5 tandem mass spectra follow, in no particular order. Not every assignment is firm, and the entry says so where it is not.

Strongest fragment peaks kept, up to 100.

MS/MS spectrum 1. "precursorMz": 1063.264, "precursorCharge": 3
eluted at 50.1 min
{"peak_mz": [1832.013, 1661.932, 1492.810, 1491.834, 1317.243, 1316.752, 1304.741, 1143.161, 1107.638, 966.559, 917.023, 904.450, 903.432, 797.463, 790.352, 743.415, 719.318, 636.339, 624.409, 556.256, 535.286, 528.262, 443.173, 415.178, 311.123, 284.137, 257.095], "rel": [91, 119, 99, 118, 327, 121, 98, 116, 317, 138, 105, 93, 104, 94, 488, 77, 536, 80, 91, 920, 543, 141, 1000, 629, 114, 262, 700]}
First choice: (+27.99)-MPWIYAIAGLLVGIAVGMLIARLTTPQYK - 0.40; something else - 0.60
Measured neutral mass: 3186.770 Da
Labelled peaks: 257.095 b(2), 284.137 int PW, 415.178 a(3), 443.173 b(3), 528.262 a(4), 535.286 y(4), 556.256 b(4), 636.339 y(5), 719.318 b(5), 790.352 b(6), 903.432 b(7), 1107.638 y(21)²⁺, 1143.161 y(22)²⁺, 1316.752 y(25)²⁺, 1317.243 y(25)²⁺ isotope, 1491.834 y(13), 1661.932 y(15), 1832.013 y(17)

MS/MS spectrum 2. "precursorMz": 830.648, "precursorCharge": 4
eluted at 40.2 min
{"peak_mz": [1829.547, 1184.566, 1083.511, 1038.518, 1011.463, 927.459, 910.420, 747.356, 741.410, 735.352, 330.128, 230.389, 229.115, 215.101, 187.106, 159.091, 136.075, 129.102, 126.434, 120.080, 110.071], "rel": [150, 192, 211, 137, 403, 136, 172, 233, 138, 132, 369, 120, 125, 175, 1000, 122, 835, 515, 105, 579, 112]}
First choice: DVDYTGYELAAGYKLGQAAFTATYNNAETAK as its M+3 isotope - 0.55; something else - 0.45
Measured neutral mass: 3318.563 Da (M+3 peak)
Labelled peaks: 120.080 imm. F, 129.102 y(1)-H2O, 136.075 imm. Y, 187.106 a(2), 215.101 b(2), 330.128 b(3), 747.356 y(7), 910.420 y(8), 1011.463 y(9)

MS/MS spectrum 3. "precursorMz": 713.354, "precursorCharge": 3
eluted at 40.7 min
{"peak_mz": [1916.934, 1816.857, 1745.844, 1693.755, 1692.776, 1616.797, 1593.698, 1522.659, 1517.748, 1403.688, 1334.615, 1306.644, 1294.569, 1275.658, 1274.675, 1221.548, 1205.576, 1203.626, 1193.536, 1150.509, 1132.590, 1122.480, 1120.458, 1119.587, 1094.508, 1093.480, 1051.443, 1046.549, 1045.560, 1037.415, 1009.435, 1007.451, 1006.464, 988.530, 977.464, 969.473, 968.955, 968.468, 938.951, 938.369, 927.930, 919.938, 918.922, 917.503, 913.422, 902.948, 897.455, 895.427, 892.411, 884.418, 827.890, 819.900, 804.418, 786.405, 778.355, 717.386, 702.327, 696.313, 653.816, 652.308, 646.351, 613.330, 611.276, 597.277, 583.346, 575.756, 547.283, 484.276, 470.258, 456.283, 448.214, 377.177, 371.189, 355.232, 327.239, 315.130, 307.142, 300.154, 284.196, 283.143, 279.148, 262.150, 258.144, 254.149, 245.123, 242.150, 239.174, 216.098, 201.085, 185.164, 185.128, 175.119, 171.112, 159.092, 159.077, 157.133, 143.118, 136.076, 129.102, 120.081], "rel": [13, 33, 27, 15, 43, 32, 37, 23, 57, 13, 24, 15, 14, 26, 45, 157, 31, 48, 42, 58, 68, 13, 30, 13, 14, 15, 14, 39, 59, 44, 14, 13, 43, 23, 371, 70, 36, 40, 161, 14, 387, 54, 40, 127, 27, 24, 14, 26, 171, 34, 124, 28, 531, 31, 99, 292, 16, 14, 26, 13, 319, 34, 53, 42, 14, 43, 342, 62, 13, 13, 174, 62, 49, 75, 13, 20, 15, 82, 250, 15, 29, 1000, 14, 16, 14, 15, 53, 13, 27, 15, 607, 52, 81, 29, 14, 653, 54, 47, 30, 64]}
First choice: unassigned
Measured neutral mass: 2137.040 Da

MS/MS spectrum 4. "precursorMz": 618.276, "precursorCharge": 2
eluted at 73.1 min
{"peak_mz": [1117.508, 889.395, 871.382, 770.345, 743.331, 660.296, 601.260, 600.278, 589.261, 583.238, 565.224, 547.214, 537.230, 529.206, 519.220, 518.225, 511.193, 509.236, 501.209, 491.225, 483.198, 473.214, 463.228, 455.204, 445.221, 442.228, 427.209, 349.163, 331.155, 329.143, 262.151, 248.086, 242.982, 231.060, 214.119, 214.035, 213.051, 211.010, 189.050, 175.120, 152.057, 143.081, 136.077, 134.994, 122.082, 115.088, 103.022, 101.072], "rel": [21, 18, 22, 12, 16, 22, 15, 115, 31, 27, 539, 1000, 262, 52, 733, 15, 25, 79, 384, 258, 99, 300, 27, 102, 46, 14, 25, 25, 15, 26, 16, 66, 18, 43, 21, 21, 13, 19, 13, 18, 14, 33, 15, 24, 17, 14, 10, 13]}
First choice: AAADIM(+15.99)ATQVND - 0.85; something else - 0.15
Bonds covered: 8 of 11
Measured neutral mass: 1234.537 Da
Labelled peaks: 101.072 imm. Q, 115.088 a(2), 143.081 b(2), 214.119 b(3), 231.060 y(2)-NH3, 248.086 y(2), 329.143 b(4), 442.228 b(5), 589.261 b(6), 660.296 b(7), 743.331 b(8)-H2O, 889.395 b(9)

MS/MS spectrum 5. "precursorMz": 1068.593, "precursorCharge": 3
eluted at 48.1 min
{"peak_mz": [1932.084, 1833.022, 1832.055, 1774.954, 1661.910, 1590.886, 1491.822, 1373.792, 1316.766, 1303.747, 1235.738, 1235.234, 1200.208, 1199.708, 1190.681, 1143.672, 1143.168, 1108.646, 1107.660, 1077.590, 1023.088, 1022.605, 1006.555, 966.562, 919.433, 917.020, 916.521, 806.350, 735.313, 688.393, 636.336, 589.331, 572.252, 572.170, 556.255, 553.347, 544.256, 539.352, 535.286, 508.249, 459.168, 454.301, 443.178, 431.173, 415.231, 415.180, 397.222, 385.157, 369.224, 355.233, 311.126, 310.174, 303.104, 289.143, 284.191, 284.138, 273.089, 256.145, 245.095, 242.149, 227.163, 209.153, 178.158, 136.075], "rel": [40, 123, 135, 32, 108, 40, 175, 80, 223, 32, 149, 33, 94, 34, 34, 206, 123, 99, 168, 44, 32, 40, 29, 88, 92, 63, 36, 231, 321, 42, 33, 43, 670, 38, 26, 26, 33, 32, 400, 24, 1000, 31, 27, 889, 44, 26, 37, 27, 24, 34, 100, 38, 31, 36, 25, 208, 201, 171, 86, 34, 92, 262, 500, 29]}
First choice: (+27.99)-M(+15.99)PWIYAIAGLLVGIAVGMLIARLTTPQYK - 0.80; something else - 0.20
Measured neutral mass: 3202.757 Da
Labelled peaks: 136.075 imm. Y, 242.149 int IAG, 245.095 a(2), 256.145 int PW-CO, 273.089 b(2), 284.138 int PW, 310.174 y(2), 355.233 int IAGL, 397.222 int PWI, 431.173 a(3), 459.168 b(3), 508.249 b(4)-CH4SO, 535.286 y(4), 544.256 a(4), 572.252 b(4), 636.336 y(5), 735.313 b(5), 806.350 b(6), 916.521 y(17)²⁺, 917.020 y(17)²⁺ isotope, 919.433 b(7), 1006.555 y(8), 1022.605 y(19)²⁺, 1077.590 y(9), 1107.660 y(21)²⁺, 1143.168 y(22)²⁺, 1143.672 y(22)²⁺ isotope, 1190.681 y(10), 1199.708 y(23)²⁺, 1200.208 y(23)²⁺ isotope, 1235.234 y(24)²⁺, 1303.747 y(11), 1316.766 y(25)²⁺, 1491.822 y(13), 1590.886 y(14), 1661.910 y(15), 1832.055 y(17)

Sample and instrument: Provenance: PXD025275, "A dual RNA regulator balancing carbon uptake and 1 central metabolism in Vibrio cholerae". The analysed material came from Vibrio cholerae O1 biovar El Tor str. N16961. Anti-FLAG co-immunoprecipitation from mid-log LB cultures; SP3 cleanup, reduction, alkylation, trypsin digestion; nanoLC on Acclaim PepMap C18 (50 cm) coupled to Q Exactive Plus; Proteome Discoverer SequestHT search. Digestion: trypsin. Measured on Q Exactive Plus (HCD).